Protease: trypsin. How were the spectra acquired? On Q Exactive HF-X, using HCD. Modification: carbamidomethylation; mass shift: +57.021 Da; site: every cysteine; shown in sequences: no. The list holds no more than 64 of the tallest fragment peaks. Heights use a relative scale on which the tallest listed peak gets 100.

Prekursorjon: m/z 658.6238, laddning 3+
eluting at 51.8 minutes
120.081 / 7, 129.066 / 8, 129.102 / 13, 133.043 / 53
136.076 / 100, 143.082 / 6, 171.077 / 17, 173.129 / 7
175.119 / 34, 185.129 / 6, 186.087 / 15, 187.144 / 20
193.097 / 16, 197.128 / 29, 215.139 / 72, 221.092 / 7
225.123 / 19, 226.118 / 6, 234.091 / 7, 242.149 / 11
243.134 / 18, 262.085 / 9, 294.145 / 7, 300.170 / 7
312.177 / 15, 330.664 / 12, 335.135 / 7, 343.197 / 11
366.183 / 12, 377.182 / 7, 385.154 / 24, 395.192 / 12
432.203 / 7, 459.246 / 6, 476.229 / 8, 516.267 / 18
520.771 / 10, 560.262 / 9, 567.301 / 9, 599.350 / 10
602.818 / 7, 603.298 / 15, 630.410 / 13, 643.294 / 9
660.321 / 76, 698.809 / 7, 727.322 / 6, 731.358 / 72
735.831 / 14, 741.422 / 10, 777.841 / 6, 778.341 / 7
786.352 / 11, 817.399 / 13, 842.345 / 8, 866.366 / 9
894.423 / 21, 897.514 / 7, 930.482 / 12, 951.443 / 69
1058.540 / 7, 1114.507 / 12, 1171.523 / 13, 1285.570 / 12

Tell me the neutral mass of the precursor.
Take the m/z, subtract 1.00728, multiply what remains by 3, and you get 1972.850 Da.

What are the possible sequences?
- ELCTGQNGYGYAGSGFHR (99%)

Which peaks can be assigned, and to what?
Imm-F (120.081), int AG (129.066), Imm-C(cam) (133.043), Imm-Y (136.076), y1 (175.119), int GQ (186.087), int GY-CO (193.097), a2 (215.139), int GY (221.092), b2-H2O (225.123), int CT-CO (234.091), b2 (243.134), int CT (262.085), y2 (312.177), y6 2+ (330.664), int NGY (335.135), y7 2+ (366.183), b3-H2O (385.154), y3 (459.246), y9 2+ (476.229), y4 (516.267), y5 (603.298), y12 2+ (643.294), y6 (660.321), y13-NH3 2+ (698.809), y14-NH3 2+ (727.322), y7 (731.358), y14 2+ (735.831), y15-NH3 2+ (777.841), y15-NH3 2+ isotope (778.341), y15 2+ (786.352), b8-H2O (842.345), y16 2+ (866.366), y8 (894.423), y9 (951.443), y10 (1114.507), y11 (1171.523), y12 (1285.570)

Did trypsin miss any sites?
No site was missed.

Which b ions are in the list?
b2.